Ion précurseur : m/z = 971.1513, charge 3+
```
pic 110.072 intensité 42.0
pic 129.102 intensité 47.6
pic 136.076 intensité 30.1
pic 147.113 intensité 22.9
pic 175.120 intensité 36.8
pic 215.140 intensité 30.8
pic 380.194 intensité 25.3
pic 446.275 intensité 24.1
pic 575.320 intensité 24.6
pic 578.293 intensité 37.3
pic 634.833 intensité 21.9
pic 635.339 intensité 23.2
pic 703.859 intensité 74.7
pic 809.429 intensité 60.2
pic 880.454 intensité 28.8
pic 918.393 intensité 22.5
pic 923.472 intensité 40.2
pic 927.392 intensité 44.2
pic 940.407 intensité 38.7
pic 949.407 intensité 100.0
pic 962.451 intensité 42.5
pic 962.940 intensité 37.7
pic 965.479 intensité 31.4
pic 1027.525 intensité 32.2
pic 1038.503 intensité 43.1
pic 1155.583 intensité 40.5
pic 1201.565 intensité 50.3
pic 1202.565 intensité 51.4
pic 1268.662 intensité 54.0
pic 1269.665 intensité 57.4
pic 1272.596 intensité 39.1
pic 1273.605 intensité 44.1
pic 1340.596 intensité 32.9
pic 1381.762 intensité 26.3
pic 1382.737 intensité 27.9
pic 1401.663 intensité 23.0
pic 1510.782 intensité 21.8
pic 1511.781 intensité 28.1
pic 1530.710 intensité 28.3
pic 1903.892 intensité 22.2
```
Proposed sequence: LNQSQREELGLIEQAYDNPHEALSR with an M+1 precursor
Posterior probability: 85%
Could also be: none in contention
Modifications: none | Molecular formula: C123H196N38O44 | Explained intensity: 53% | Backbone bonds with an ion: 12 of 24 | Species: Homo sapiens
Peak labels: y7 at 809.429; b11 M+1 at 1269.665; b11 at 1268.662; y10 M+1 at 1202.565; y10 at 1201.565; y11 M+1 at 1273.605; y9 at 1038.503; Imm-H at 110.072; b10 at 1155.583; y8 at 923.472; y11 at 1272.596; b10++ at 578.293; y1 at 175.120; Imm-Y at 136.076; b13 M+1 at 1511.781; b12 at 1381.762; y5 at 575.320; y4 at 446.275; b11++ M+1 at 635.339; b11++ at 634.833; b13 at 1510.782

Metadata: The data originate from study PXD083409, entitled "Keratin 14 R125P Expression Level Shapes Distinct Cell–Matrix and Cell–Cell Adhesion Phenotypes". The origin of the sample is Homo sapiens. Digestion protease: trypsin. Spectra were acquired on Q Exactive HF.